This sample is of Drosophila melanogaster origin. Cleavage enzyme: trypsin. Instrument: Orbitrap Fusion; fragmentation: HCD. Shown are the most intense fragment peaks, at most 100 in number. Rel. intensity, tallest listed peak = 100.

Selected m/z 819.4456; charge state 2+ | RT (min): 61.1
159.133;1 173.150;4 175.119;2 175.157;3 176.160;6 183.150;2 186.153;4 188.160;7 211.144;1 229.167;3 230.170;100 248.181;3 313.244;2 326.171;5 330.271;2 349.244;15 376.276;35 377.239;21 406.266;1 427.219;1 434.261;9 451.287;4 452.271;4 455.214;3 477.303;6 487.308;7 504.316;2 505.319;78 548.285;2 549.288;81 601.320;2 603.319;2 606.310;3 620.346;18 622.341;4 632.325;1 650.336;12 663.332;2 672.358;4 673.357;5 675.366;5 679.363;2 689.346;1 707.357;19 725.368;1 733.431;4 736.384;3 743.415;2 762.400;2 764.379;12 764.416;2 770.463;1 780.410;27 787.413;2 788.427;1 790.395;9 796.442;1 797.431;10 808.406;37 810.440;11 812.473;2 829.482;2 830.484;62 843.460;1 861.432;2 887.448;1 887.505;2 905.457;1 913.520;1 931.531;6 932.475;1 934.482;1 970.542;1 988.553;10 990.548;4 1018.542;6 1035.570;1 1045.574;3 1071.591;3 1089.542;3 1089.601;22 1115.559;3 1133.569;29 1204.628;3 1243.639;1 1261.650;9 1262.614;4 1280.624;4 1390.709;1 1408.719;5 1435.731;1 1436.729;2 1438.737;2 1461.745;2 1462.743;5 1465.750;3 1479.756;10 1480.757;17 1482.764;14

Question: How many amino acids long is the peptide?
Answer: 11 residues.

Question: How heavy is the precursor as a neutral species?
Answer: In daltons, 1636.877, from (m/z − 1.00728) × 2.

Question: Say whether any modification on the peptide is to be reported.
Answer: The answer is yes: a TMT 6/10/11-plex tag on the N-terminus and a TMT 6/10/11-plex tag on K11.

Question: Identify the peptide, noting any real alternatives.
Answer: {"(+229.16)-FGDTGTPLDEK(+229.16)": "99%"}

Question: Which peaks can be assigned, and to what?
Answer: 230.170 is tag ion, 549.288 is b3, 505.319 is y2, 830.484 is y5, 808.406 is b6, 376.276 is y1, 1133.569 is b9, 780.410 is a6, 1089.601 is y8, 377.239 is b1, 707.357 is b5, 620.346 is y3, 349.244 is a1, 650.336 is b4, 810.440 is prec-H2O++, 988.553 is y7, 434.261 is b2, 790.395 is b6-H2O, 1261.650 is y10, 487.308 is y2-H2O, 1018.542 is b8, 931.531 is y6, 326.171 is internal PLD, 733.431 is y4, 990.548 is a8, 1262.614 is b10, 622.341 is a4, 455.214 is internal PLDE, 1115.559 is b9-H2O, 1071.591 is y8-H2O, 1204.628 is y9, 812.473 is y5-H2O, 679.363 is a5, 183.150 is internal PL-CO, 603.319 is y3-NH3, 970.542 is y7-H2O, 887.448 is b7-H2O, 905.457 is b7, 427.219 is internal TPLD, 406.266 is a2, 689.346 is b5-H2O, 211.144 is internal PL, 1243.639 is y10-H2O, 913.520 is y6-H2O, 632.325 is b4-H2O

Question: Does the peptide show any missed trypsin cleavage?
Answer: No missed cleavages.

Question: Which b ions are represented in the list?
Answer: b1, b2, b3, b4, b5, b6, b7, b8, b9 and b10.

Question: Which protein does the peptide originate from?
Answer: Neurexin-4 (Nrx-IV, Q94887), residues 767 to 777; it is shared, with other genes numbering 1.

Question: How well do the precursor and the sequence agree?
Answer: The calculated m/z comes out at 819.4430, for an error of +3.2 ppm.